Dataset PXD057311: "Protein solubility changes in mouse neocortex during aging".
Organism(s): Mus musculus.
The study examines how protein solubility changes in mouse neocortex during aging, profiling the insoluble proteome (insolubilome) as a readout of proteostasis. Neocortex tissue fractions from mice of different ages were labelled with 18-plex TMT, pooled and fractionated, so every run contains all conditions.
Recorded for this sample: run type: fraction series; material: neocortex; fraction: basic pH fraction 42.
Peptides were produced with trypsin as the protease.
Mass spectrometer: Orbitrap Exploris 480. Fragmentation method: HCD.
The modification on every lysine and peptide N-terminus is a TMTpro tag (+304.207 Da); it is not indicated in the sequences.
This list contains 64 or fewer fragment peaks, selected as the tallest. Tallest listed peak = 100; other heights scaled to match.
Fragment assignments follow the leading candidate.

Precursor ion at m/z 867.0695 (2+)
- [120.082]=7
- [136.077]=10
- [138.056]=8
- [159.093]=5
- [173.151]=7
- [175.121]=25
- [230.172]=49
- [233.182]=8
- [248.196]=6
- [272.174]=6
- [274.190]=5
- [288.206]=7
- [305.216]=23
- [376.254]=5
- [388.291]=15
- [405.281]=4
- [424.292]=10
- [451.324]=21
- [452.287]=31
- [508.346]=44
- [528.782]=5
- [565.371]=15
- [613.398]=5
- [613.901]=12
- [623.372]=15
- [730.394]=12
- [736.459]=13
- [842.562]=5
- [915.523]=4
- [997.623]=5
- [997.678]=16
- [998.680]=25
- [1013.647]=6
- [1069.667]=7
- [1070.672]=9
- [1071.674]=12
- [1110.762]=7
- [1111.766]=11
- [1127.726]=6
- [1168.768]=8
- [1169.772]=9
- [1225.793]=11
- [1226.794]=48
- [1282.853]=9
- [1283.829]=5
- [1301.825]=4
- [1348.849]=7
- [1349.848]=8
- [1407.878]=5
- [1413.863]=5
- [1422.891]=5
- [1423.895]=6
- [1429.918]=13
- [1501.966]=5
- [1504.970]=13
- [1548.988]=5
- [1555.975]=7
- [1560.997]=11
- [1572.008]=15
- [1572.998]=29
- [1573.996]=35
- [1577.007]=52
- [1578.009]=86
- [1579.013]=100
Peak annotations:
| m/z | ion |
|---|---|
| 120.082 | F immonium |
| 305.216 | whole tag |
| 424.292 | a1 |
| 451.324 | y1 |
| 452.287 | b1 |
| 508.346 | y2 |
| 565.371 | b2 |
| 613.398 | b5^2 |
| 623.372 | y3 |
| 736.459 | y4 |
| 997.678 | b3 |
| 1110.762 | b4 |
| 1168.768 | y5 |
| 1169.772 | y5 isotope |
| 1225.793 | b5 |
Peptide matches: {"FIKIDGK": "99%"}
Share of listed intensity explained: 24%
Bonds covered: 6 of 6
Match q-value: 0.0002
Protein: Small ribosomal subunit protein eS4 (Rps4x, P62702)
Location: 69-75
Measured neutral mass: 1732.124 Da
Order not shown by the fragments: none